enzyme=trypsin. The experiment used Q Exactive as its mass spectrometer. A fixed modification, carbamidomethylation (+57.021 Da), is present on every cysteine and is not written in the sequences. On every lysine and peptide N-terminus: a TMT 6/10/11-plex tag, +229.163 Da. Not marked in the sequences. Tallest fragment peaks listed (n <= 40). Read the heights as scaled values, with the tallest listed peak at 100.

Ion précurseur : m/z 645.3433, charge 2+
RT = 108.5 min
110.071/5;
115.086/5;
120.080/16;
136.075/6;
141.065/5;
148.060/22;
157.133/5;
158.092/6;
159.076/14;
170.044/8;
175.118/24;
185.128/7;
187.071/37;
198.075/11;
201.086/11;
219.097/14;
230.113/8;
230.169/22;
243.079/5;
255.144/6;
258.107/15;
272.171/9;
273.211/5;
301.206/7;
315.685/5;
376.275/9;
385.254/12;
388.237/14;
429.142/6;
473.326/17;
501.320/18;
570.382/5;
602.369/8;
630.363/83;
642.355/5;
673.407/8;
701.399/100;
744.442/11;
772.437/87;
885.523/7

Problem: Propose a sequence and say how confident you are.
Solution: ASLEAAIADAE
Estimated probability: 99%

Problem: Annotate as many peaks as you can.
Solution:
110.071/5 none;
115.086/5 none;
120.080/16 none;
136.075/6 none;
141.065/5 none;
148.060/22 y1;
157.133/5 internal-AI-CO;
158.092/6 none;
159.076/14 internal-AD-CO;
170.044/8 none;
175.118/24 none;
185.128/7 internal-AI;
187.071/37 internal-AD;
198.075/11 none;
201.086/11 y2-H2O;
219.097/14 y2;
230.113/8 none;
230.169/22 cleaved tag;
243.079/5 none;
255.144/6 none;
258.107/15 internal-ADA;
272.171/9 none;
273.211/5 a1;
301.206/7 b1;
315.685/5 none;
376.275/9 none;
385.254/12 none;
388.237/14 b2;
429.142/6 none;
473.326/17 a3;
501.320/18 b3;
570.382/5 none;
602.369/8 a4;
630.363/83 b4;
642.355/5 none;
673.407/8 a5;
701.399/100 b5;
744.442/11 a6;
772.437/87 b6;
885.523/7 b7

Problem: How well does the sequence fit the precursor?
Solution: We calculate m/z 645.3430, so the error is +0.5 ppm.

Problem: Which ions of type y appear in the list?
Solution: y1 and y2.

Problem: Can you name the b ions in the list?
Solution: b1, b2, b3, b4, b5, b6 and b7.